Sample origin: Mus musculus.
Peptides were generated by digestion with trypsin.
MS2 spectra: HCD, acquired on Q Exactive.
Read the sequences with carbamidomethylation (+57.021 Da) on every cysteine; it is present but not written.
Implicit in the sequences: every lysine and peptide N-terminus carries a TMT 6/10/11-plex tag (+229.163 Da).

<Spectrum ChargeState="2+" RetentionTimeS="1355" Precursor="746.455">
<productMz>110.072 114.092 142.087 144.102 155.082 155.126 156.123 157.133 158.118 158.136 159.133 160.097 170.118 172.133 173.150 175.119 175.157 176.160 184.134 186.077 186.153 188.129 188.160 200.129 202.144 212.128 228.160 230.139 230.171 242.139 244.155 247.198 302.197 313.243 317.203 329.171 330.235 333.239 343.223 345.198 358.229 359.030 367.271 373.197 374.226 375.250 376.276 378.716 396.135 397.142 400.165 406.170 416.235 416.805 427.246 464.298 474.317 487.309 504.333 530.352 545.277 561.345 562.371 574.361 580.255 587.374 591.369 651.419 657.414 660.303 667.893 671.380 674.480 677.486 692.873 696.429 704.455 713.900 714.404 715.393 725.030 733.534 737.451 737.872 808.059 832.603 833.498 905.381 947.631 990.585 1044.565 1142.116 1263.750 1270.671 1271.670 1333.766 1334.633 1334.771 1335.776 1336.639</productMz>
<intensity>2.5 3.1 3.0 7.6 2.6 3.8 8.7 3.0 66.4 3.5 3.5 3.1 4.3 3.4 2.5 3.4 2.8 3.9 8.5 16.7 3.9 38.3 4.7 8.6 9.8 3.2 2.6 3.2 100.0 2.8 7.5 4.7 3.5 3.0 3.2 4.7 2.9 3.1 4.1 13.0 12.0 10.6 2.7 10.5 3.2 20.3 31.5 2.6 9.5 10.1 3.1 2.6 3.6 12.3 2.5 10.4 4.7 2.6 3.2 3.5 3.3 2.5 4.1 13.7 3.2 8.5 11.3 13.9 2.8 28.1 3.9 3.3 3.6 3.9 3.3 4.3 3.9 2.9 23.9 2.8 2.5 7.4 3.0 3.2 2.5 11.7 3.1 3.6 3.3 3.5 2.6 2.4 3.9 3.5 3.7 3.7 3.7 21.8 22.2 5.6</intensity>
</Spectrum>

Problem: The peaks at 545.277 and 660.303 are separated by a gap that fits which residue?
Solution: The separation is 115.026, consistent with aspartate (D) at residue mass 115.027.

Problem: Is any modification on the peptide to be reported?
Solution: Modifications to report: none.

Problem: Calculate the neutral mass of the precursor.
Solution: From (m/z − 1.00728) × 2 we get 1490.895 Da.

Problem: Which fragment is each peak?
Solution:
376.276,y1+ +K
733.534,y2+ +K
832.603,y3+ +V
947.631,y4+ +D
474.317,y4++
574.361,y6++ +AE
345.198,b1+ +D
416.235,b2+ +A
545.277,b3+ +E
660.303,b4+ +D
317.203,a1+
737.451,precursor-H2O++
230.171,tag ion

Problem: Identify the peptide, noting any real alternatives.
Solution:
1. DAEDVKK [highly likely, 95%]